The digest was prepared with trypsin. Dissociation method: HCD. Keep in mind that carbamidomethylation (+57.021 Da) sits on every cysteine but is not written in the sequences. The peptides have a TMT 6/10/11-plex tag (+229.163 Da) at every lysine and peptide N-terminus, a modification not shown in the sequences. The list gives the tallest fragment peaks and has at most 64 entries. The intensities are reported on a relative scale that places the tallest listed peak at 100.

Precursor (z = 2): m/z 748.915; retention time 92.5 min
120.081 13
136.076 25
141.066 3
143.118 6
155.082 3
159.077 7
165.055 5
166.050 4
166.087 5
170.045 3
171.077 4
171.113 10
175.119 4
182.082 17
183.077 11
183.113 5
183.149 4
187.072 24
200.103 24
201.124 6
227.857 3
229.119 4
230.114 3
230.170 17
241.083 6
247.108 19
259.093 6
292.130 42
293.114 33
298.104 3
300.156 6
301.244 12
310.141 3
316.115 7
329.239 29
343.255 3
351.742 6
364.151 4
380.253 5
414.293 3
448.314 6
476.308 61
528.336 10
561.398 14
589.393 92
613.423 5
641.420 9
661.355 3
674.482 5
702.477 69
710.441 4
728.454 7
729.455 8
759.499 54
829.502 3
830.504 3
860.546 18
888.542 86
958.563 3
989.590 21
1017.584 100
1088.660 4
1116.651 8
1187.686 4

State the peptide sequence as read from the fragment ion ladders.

A precursor at m/z 748.915 with charge 2+ means a neutral mass of 1495.815 Da.

b ladder, read from the N-terminal end, beginning with a proton (1.007):
b1 329.239: +328.232 = V with the terminal +229.16
b2 476.308: +147.069 = F
b3 589.393: +113.085 = L/I
b4 702.477: +113.084 = L/I
b5 759.499: +57.022 = G
b6 888.542: +129.043 = E
b7 1017.584: +129.042 = E
b8 1116.651: +99.067 = V
b9 1187.686: +71.035 = A
Last b ion to MH+ minus water: 291.13 = a gap (could be Q + Y, in either order)

Together the steps give VFLLGEEVA<291.13>, with each open stretch written as its mass. I and L are not distinguished.

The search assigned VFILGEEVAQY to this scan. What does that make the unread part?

291.13 = QY (calculated 291.122)
The whole peptide comes to 1495.813 Da, against 1495.815 measured.

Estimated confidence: 0.99
Ion assignments: 120.08 -> immonium F, 136.08 -> immonium Y, 143.12 -> LG-CO internal, 159.08 -> GE-CO internal, 171.11 -> LG internal, 182.08 -> y1, 187.07 -> GE internal, 200.10 -> AQ internal, 201.12 -> EV-CO internal, 229.12 -> EV internal, 230.17 -> tag ion, 241.08 -> EE-H2O internal, 259.09 -> EE internal, 292.13 -> y2-H2O, 293.11 -> y2-NH3, 298.10 -> GEE-H2O internal, 300.16 -> LGE internal, 301.24 -> a1, 310.14 -> y2, 316.12 -> GEE internal, 329.24 -> b1, 364.15 -> y3-NH3, 448.31 -> a2, 476.31 -> b2, 561.40 -> a3, 589.39 -> b3, 674.48 -> a4, 702.48 -> b4, 759.50 -> b5, 860.55 -> a6, 888.54 -> b6, 989.59 -> a7, 1017.58 -> b7, 1088.66 -> a8, 1116.65 -> b8, 1187.69 -> b9